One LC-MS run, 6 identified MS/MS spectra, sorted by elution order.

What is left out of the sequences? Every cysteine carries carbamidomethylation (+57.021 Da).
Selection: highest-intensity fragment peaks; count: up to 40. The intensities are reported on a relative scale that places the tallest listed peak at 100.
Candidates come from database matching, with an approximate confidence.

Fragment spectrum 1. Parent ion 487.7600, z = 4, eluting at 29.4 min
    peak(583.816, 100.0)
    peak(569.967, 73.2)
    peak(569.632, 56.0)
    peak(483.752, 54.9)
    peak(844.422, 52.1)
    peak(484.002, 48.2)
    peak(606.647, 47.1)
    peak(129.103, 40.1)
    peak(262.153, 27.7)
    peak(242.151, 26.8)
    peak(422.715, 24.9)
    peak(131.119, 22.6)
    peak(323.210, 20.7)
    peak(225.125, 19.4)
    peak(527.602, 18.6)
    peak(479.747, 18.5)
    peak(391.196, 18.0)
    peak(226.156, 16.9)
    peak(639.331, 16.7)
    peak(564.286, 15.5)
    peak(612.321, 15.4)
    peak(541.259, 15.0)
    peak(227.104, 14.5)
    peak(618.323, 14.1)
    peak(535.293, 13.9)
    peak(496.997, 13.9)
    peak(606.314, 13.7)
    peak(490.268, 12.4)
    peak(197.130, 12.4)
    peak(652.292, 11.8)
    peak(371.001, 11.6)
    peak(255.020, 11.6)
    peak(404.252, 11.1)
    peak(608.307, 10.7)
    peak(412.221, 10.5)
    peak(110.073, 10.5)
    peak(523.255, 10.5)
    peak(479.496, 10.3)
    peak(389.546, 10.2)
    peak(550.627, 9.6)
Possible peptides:
  LQGPEKEPPKPEQVESR: 99%
Precursor error: +2.4 ppm
Matched peaks:
y2 262.153
y3 391.196
y4 490.268
y5 618.323
y7 844.422
y7 2+ 422.715
y9 2+ 535.293
y10 2+ 583.816
y10 3+ 389.546
y14 3+ 550.627
y15 3+ 569.632
y16 3+ 612.321
b2 242.151
y11-H2O 2+ 639.331
b2-NH3 225.125
PK internal 226.156
PE internal 227.104
PPK internal 323.210
GPEK internal 412.221
y15 3+ isotope 569.967

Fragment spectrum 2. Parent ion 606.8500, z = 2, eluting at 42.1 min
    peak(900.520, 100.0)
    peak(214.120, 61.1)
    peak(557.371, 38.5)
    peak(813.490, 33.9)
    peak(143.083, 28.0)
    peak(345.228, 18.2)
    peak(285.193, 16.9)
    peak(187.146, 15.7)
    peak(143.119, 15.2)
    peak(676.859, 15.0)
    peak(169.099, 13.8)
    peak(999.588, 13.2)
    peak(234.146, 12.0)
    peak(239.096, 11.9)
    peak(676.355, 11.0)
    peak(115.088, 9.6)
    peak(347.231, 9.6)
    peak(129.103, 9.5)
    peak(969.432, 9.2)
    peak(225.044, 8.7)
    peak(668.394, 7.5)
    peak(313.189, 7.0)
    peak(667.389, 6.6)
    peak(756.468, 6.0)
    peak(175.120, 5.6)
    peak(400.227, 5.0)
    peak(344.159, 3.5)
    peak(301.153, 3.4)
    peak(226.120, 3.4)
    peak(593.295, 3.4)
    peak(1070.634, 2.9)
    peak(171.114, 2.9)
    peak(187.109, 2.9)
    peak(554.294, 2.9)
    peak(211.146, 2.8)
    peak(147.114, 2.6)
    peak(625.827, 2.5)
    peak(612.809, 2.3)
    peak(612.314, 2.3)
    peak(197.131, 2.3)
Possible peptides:
  AAAVSGAQPILSK: 99%
Precursor error: -1.6 ppm
Matched peaks:
y1 147.114
y2 234.146
y3 347.231
y5 557.371
y7 756.468
y8 813.490
y9 900.520
y10 999.588
y11 1070.634
b2 143.083
b3 214.120
b4 313.189
b5 400.227
y1-H2O 129.103
a2 115.088
a4 285.193
AV-CO internal 143.119
VS-H2O internal 169.099
AV internal 171.114
VS internal 187.109
PI internal 211.146
QP internal 226.120
SGAQ internal 344.159

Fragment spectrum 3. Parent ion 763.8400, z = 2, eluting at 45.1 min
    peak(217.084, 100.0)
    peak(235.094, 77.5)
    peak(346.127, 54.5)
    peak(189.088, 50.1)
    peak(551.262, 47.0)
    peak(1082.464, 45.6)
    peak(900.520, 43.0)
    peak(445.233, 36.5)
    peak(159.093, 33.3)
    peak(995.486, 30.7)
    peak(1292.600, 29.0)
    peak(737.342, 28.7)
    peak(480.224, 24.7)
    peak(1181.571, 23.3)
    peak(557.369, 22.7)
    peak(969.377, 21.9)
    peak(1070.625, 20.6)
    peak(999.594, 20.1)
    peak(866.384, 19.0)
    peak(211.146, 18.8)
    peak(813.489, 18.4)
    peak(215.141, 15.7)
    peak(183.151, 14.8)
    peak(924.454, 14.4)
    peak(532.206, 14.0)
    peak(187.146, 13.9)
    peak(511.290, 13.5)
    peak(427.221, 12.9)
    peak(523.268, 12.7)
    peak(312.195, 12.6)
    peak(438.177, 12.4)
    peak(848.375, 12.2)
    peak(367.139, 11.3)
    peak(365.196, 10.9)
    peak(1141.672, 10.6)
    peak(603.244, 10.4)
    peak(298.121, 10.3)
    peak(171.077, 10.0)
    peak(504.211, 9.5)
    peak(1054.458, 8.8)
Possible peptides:
  SEEWADNHLPLTD: 90%
Precursor error: -2.0 ppm
Matched peaks:
y2 235.094
y4 445.233
y8 924.454
y9 995.486
y10 1181.571
b2 217.084
b3 346.127
b4 532.206
b5 603.244
b8 969.377
b9 1082.464
b11 1292.600
y4-H2O 427.221
a2 189.088
a4 504.211
LP-CO internal 183.151
LT-CO internal 187.146
LP internal 211.146
LT internal 215.141
PLT internal 312.195
NHL internal 365.196
DNH internal 367.139
ADNH internal 438.177
DNHL internal 480.224
imm W 159.093

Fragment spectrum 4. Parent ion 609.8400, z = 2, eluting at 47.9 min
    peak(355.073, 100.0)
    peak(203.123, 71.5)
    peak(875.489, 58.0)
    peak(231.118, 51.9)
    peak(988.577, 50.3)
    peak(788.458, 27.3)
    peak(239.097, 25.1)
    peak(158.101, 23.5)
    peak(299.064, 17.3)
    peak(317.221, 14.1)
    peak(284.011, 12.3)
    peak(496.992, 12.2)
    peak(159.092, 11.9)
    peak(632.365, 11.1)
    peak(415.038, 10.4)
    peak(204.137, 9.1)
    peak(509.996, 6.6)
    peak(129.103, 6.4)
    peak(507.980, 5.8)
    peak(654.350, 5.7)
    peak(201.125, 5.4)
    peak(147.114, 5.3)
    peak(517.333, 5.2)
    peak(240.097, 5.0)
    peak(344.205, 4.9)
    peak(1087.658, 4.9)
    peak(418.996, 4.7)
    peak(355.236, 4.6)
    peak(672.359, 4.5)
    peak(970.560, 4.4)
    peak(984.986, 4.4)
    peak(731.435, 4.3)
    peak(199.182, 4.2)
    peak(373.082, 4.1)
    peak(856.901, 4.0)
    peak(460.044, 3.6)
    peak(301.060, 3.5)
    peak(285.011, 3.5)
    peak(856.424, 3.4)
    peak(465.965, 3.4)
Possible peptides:
  MVLSGVDTVLGK: 90%
Precursor error: -2.9 ppm
Matched peaks:
y1 147.114
y2 204.137
y3 317.221
y5 517.333
y6 632.365
y7 731.435
y8 788.458
y9 875.489
y10 988.577
b2 231.118
b3 344.205
y1-H2O 129.103
y10-H2O 970.560
a2 203.123
LS internal 201.125

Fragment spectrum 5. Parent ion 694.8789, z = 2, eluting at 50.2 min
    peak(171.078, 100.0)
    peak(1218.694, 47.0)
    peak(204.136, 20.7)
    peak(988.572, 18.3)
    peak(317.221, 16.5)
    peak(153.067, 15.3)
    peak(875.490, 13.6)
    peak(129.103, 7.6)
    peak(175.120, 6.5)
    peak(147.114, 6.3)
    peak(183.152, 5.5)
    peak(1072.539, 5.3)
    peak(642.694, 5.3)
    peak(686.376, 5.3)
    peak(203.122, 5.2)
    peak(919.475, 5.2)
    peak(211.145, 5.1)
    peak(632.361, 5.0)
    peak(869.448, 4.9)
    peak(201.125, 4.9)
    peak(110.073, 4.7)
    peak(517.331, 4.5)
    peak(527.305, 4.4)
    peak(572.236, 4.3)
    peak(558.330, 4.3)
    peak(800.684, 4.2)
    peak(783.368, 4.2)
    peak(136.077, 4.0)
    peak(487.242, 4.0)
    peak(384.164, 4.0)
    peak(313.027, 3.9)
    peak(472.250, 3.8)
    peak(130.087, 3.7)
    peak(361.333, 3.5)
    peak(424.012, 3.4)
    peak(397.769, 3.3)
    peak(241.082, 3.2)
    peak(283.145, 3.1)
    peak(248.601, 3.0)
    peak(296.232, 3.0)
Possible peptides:
  (+42.01)-QMVLSGVDTVLGK: 99%
Precursor error: +3.7 ppm
Matched peaks:
y1 147.114
y2 204.136
y3 317.221
y5 517.331
y6 632.361
y9 875.490
y10 988.572
y12 1218.694
b1 171.078
b10 1072.539
y1-H2O 129.103
y1-NH3 130.087
b3-NH3 384.164
precursor-NH3 2+ 686.376
LS internal 201.125

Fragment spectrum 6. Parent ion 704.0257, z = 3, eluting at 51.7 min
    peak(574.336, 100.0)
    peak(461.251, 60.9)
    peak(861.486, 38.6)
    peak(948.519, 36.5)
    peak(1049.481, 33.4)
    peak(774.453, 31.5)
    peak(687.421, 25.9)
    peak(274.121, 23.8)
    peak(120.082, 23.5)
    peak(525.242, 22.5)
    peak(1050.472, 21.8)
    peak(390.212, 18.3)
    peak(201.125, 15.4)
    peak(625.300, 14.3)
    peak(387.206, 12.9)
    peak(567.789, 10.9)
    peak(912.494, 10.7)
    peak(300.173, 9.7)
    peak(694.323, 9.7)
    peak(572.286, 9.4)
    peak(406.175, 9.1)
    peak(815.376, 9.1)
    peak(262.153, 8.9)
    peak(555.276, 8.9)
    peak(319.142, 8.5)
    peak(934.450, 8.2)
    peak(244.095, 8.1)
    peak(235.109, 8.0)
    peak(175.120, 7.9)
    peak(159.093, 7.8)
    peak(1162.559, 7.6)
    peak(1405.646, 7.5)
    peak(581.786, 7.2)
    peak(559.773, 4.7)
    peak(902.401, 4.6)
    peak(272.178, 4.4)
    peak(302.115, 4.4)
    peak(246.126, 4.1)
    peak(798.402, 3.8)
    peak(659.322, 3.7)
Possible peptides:
  FSSIHSFQDLSSSILAQSR: 99%
Precursor error: +2.9 ppm
Matched peaks:
y1 175.120
y2 262.153
y3 390.212
y4 461.251
y5 574.336
y6 687.421
y7 774.453
y8 861.486
y9 948.519
b2 235.109
b5 572.286
b6 659.322
b8 934.450
b9 1049.481
b9 2+ 525.242
b10 1162.559
b10 2+ 581.786
b11 2+ 625.300
b13-H2O 1405.646
SI internal 201.125
QD internal 244.095
imm F 120.082

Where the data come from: Derived from Homo sapiens. Fragment ions were generated by HCD.